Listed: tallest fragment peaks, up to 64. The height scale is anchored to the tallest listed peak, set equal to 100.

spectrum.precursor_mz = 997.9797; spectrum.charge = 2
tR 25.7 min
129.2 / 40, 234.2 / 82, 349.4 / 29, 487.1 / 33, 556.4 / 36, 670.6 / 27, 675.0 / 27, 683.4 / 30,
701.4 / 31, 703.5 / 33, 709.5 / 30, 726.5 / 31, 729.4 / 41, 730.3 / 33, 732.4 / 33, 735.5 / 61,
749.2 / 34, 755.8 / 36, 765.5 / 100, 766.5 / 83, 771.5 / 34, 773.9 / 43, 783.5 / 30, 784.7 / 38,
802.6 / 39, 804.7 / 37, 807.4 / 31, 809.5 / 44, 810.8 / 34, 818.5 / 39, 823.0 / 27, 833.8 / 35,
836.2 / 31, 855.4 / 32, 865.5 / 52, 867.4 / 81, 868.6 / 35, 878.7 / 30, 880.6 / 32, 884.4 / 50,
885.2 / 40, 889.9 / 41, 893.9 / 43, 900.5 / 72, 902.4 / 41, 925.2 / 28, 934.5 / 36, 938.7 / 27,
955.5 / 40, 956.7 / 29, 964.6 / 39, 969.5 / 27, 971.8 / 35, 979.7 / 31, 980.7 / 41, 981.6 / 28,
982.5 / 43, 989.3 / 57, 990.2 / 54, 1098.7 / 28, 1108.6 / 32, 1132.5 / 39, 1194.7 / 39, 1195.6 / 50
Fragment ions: 234.2 (y2) | 349.4 (y3) | 735.5 (y7) | 884.4 (b8-H2O) | 889.9 (y17^2+) | 902.4 (b8) | 964.6 (y10) | 989.3 (prec-H2O^2+) | 1132.5 (b10) | 1194.7 (y12)
Best hit: ESKNDQVTETGASVSIDSK 0.99
Mass error: +0.4 ppm
Intensity explained: 19%
Bond coverage: 8 of 18
Order not fixed by the main ion series: E1-S2, K3-V7, G11-A12, S13-I16, S18-K19

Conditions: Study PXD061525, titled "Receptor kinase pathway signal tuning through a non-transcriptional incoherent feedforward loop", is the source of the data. The biological material was derived from Arabidopsis thaliana. The study asks how CLE45 peptide signalling through the receptor kinase BAM3 regulates its downstream effector MAKR5 in Arabidopsis vascular development. MAKR5-GFP was immunoprecipitated from wild-type or bam3-2 backgrounds after mock or CLE45 treatment in three experiments (roots, seedlings, VISUAL-assay cotyledons). Interactors and MAKR5 phosphorylation were analysed by LC-MS/MS. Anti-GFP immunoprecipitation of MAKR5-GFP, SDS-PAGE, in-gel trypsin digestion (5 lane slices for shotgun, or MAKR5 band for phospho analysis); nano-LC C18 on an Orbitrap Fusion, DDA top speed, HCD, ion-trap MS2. Sample conditions: treatment: mock; material: seedlings; time: 2 h treatment; extract: anti-GFP immunoprecipitate, MAKR5 gel band 60-100 kDa. Digestion of the proteins employed trypsin. MS/MS acquired on Orbitrap Fusion. The fragment scans are low resolution (about ±0.5 m/z).